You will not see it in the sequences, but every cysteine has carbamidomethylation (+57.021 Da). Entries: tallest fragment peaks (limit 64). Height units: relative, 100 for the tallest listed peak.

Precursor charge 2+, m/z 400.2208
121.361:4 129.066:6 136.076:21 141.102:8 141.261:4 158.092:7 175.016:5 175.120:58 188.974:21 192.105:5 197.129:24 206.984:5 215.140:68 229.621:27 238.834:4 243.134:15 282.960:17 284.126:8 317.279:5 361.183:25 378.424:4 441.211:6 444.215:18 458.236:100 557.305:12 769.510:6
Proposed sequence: EIVPADR
Match confidence: 95%
Also possible: none in contention
Calculated mass: 798.4236 Da
Error: +4.3 ppm
Share of listed intensity explained: 72%
Bonds covered: 4 of 6
Observed mass: 798.427 Da
Order taken from the database: E1-I2, A5-D6
Identified fragments: y4 at 458.24, a2 at 215.14, y1 at 175.12, y4++ at 229.62, y3 at 361.18, int(VP) at 197.13, b2 at 243.13, y5 at 557.31, int(PAD) at 284.13, y1-NH3 at 158.09, y4-NH3 at 441.21

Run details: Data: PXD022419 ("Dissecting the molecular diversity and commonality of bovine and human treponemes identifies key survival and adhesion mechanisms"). Protease for the digest: trypsin. The peptides were measured on Q Exactive.